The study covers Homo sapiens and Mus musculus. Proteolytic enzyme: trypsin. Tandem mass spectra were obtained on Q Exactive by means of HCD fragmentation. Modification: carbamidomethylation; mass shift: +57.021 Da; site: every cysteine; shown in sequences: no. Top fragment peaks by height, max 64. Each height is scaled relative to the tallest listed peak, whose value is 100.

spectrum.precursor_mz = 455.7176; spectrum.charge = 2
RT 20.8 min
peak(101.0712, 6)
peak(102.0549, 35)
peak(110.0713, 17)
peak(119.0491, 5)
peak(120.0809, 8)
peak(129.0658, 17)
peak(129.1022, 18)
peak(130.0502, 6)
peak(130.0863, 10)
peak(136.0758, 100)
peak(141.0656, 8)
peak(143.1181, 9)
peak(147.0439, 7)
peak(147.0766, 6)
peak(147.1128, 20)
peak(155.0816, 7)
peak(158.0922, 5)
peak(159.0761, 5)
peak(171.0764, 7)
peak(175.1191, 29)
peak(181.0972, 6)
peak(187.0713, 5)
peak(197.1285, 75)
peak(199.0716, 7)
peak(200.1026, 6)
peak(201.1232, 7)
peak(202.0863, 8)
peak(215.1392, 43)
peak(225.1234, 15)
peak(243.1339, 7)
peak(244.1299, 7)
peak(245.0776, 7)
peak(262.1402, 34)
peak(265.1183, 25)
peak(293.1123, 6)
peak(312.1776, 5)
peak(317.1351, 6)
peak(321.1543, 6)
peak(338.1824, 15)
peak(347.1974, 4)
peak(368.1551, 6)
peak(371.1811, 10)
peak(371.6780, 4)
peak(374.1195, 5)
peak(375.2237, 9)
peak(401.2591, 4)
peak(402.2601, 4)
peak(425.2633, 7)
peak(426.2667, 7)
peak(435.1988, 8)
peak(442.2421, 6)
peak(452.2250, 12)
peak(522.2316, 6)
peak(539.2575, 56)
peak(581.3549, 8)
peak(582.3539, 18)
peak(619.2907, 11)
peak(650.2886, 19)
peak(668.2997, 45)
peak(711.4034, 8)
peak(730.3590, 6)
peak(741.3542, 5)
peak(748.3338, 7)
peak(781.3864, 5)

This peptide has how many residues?
Length: 7 residues.

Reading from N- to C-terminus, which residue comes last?
R, that is, arginine.

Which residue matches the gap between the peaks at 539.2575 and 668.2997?
A gap of 129.0422 fits glutamate (E), residue mass 129.0426.

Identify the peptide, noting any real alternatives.
- ELESNYR | confident

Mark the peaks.
y1 at 175.1191, y2 at 338.1824, y3 at 452.2250, y4 at 539.2575, y5 at 668.2997, y6 at 781.3864, b2 at 243.1339, y1-NH3 at 158.0922, y2-NH3 at 321.1543, y3-NH3 at 435.1988, y4-NH3 at 522.2316, y5-H2O at 650.2886, b2-H2O at 225.1234, a1 at 102.0549, a2 at 215.1392, Imm-Y at 136.0758